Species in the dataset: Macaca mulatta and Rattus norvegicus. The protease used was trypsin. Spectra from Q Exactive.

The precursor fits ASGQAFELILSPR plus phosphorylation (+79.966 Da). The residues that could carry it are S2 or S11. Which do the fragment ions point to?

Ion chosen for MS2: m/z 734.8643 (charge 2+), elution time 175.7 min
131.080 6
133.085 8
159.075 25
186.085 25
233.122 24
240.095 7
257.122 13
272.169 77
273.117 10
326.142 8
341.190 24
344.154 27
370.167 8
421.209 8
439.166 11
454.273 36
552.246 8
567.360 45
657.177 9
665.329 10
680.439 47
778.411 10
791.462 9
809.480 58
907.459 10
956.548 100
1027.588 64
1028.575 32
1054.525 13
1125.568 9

S11 bears the modification, and the peptide is ASGQAFELILS[Phospho]PR. S11 accounts for b2 at 159.075, b4 at 344.154 and y8 at 1054.525, which S2 cannot do.

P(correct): 99%
Assigned peaks: 272.17 = y2 +PR, 439.17 = y3 +S[Phospho], 552.25 = y4 +L, 665.33 = y5 +I, 778.41 = y6 +L, 907.46 = y7 +E, 1054.53 = y8 +F, 1125.57 = y9 +A, 159.08 = b2 +AS, 344.15 = b4 +GQ, 341.19 = y3-H3PO4, 454.27 = y4-H3PO4, 567.36 = y5-H3PO4, 680.44 = y6-H3PO4, 809.48 = y7-H3PO4, 956.55 = y8-H3PO4, 1027.59 = y9-H3PO4, 326.14 = b4-H2O, 131.08 = a2, 186.09 = GQ internal, 257.12 = GQA internal, 273.12 = SGQ internal